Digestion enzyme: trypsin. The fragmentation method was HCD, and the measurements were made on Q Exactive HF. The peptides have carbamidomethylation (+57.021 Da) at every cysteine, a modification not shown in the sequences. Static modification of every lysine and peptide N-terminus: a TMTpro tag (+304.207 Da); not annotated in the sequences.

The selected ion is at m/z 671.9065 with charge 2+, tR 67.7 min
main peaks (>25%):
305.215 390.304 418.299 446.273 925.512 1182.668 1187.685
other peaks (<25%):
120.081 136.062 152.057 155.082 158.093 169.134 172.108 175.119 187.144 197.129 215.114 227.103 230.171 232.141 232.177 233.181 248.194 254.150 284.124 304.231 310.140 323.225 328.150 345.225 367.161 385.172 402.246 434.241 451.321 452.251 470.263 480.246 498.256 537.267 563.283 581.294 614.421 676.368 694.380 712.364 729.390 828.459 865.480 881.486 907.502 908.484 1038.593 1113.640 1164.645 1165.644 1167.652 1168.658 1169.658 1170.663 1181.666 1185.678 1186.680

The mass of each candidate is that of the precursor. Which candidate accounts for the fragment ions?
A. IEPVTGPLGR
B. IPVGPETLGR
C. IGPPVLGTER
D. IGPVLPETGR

Candidate B, IPVGPETLGR. Matched b and y ions per candidate: 5 for A, 9 for B, 3 for C and 4 for D.

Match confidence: high
Annotation: 155.082 = int. GP, 158.093 = y1-17, 169.134 = int. PV-28, 175.119 = y1, 197.129 = int. PV, 215.114 = y2-17, 227.103 = int. PE, 232.141 = y2, 254.150 = int. PVG, 284.124 = int. GPE, 305.215 = whole tag, 310.140 = int. PET-18, 328.150 = int. PET, 345.225 = y3, 385.172 = int. GPET, 390.304 = a1, 418.299 = b1, 446.273 = y4, 480.246 = int. PVGPE, 498.256 = int. PETLG, 581.294 = int. PVGPET, 614.421 = b3, 712.364 = y7-17, 729.390 = y7, 828.459 = y8, 907.502 = y9-18, 908.484 = y9-17, 925.512 = y9